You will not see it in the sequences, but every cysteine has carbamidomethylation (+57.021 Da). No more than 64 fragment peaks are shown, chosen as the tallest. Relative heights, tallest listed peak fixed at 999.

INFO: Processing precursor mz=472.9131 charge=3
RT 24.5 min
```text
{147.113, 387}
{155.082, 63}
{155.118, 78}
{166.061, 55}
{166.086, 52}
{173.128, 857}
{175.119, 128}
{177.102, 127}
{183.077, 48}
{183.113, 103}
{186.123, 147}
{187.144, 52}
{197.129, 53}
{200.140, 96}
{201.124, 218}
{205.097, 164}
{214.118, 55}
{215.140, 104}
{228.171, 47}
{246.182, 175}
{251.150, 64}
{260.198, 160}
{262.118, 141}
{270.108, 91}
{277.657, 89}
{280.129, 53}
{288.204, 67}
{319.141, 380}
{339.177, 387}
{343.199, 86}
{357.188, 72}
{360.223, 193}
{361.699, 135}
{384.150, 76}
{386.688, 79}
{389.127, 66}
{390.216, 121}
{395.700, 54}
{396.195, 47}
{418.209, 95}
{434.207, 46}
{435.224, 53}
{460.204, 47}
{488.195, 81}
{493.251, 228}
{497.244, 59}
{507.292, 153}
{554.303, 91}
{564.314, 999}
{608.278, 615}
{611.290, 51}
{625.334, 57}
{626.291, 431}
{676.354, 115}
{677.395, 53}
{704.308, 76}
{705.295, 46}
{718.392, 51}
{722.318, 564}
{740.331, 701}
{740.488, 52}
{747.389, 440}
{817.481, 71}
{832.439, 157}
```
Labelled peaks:
ion	m/z
y(1)	147.11
y(2)	246.18
y(3)	360.22
y(4)	507.29
y(5)	564.31
y(6)	677.40
b(3)	357.19
b(6)	626.29
b(7)	740.33
y(2)-H2O	228.17
y(3)-NH3	343.20
b(2)-H2O	183.08
b(3)-H2O	339.18
b(5)-H2O	493.25
b(6)-H2O	608.28
b(7)-H2O	722.32
b(8)-H2O++	418.21
internal-PG	155.08
internal-GF-CO	177.10
internal-NV-CO	186.12
internal-GF	205.10
internal-NV	214.12
internal-FN	262.12
internal-PGD	270.11
internal-GFN	319.14
internal-PGDN	384.15
Possible identities:
1) EARPGDNIGFNVK (0.99)
Formula: C61H97N19O20
Monoisotopic mass: 1415.7157 Da
Matched intensity: 61%
Cleavages seen: 8 of 12
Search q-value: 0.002
Precursor neutral mass: 1415.717 Da
Order not fixed by the main ion series: E1-R3, P4-D6

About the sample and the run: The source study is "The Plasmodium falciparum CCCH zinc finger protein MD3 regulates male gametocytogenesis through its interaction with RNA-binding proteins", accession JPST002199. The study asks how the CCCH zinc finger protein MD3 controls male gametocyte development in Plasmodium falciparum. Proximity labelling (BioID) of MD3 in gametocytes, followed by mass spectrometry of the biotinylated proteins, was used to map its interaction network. Sample details: organism: Plasmodium falciparum. Enzymatic digestion was performed using trypsin. Ion dissociation was performed by HCD.